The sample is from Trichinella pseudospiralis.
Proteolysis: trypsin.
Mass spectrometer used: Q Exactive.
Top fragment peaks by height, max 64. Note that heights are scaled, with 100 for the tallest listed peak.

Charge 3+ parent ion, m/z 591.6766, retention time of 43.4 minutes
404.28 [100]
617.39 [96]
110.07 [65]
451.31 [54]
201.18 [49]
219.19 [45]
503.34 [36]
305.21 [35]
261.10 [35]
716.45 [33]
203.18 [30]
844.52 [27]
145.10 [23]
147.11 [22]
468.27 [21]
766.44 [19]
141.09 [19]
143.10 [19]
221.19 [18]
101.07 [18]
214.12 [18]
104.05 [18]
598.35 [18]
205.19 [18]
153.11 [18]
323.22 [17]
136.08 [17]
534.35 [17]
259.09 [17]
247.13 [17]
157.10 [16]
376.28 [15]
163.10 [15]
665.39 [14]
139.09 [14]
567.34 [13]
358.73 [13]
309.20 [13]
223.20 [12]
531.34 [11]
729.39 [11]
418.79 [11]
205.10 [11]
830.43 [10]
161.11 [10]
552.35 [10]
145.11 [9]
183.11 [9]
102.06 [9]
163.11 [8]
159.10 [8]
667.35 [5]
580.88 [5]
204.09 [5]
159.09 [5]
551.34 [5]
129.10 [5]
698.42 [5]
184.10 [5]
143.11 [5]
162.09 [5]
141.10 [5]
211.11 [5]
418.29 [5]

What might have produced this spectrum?
[+304.2054]-VVNVQVTMM[+15.9949]K[+304.2054] (95%)

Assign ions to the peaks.
imm. Q at 101.07, imm. M at 104.05, cleaved tag at 305.21, a1 at 376.28, b1 at 404.28, y1 at 451.31, b2 at 503.34, y2-CH4SO at 534.35, y2 at 598.35, b3 at 617.39, y3-CH4SO at 665.39, b4 at 716.45, y3 at 729.39, y4-CH4SO at 766.44, y4 at 830.43, b5 at 844.52

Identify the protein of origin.
Protein piccolo (Pclo, A0A0V1JVA6), residues 506 to 515; it is shared, with other genes numbering 3.

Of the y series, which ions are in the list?
y1, y2, y3 and y4.

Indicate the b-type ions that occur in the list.
b1, b2, b3, b4 and b5.

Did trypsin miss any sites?
None were missed.